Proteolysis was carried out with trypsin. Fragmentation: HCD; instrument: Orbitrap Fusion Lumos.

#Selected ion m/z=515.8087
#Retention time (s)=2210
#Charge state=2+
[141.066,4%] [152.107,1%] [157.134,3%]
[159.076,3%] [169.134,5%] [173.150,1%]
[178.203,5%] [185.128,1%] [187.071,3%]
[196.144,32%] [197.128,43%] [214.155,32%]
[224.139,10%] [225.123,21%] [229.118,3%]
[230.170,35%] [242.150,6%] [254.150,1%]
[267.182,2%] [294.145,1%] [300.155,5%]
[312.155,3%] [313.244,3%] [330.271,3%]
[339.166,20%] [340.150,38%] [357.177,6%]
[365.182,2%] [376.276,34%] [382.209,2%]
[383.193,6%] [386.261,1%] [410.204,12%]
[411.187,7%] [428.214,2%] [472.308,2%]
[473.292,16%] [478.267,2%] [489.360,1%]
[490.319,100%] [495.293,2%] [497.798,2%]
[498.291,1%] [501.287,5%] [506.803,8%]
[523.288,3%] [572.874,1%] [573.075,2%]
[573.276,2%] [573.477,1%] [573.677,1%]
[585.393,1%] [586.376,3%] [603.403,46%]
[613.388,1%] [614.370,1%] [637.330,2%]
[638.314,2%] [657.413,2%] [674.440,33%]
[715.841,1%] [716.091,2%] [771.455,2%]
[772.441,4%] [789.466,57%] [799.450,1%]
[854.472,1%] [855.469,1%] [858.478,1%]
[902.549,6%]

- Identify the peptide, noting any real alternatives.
  QLDALNK[+229.1629], 0.98

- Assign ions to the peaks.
  157.134 [internal AL-CO] | 159.076 [internal DA-CO] | 185.128 [internal AL] | 187.071 [internal DA] | 214.155 [a2] | 224.139 [b2-H2O] | 225.123 [b2-NH3] | 229.118 [internal LD] | 230.170 [cleaved tag] | 242.150 [b2] | 300.155 [internal LDA] | 339.166 [b3-H2O] | 340.150 [b3-NH3] | 357.177 [b3] | 376.276 [y1] | 410.204 [b4-H2O] | 411.187 [b4-NH3] | 428.214 [b4] | 472.308 [y2-H2O] | 473.292 [y2-NH3] | 490.319 [y2] | 506.803 [precursor-H2O++] | 523.288 [b5-H2O] | 585.393 [y3-H2O] | 586.376 [y3-NH3] | 603.403 [y3] | 637.330 [b6-H2O] | 638.314 [b6-NH3] | 657.413 [y4-NH3] | 674.440 [y4] | 771.455 [y5-H2O] | 772.441 [y5-NH3] | 789.466 [y5] | 902.549 [y6]

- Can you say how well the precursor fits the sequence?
  The m/z calculates to 515.8084, so the error is +0.7 ppm.

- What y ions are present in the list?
  y1, y2, y3, y4, y5 and y6.